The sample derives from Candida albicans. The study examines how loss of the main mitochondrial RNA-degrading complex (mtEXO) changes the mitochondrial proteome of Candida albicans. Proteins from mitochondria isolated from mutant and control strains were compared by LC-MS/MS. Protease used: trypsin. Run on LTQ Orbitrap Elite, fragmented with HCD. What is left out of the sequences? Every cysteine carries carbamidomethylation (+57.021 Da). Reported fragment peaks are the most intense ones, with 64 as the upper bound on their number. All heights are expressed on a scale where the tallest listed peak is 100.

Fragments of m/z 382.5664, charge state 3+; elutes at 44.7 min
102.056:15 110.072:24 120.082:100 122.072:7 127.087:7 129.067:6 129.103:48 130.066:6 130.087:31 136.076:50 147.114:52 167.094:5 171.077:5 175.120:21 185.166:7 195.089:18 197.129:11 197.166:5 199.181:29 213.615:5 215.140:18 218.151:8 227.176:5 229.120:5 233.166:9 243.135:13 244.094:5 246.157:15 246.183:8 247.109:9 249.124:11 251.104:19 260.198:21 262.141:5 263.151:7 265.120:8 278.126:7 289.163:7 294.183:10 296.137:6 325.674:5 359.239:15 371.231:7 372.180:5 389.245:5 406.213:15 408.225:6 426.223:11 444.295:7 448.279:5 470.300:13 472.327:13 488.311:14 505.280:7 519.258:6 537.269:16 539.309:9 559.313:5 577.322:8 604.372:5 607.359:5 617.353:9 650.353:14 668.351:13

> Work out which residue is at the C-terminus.
Lysine, symbol K.

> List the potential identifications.
KVELVESTIK
Confidence: 99%

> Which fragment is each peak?
102.056: imm(E), 129.103: y1-18, 130.087: y1-17, 147.114: y1, 260.198: y2, 289.163: y5^2, 448.279: y4, 470.300: b4, 559.313: y5-18, 577.322: y5

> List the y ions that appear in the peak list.
y1, y2, y4 and y5.

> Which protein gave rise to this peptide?
Glucosamine-6-phosphate isomerase (NAG1, Q04802), residues 155 to 164.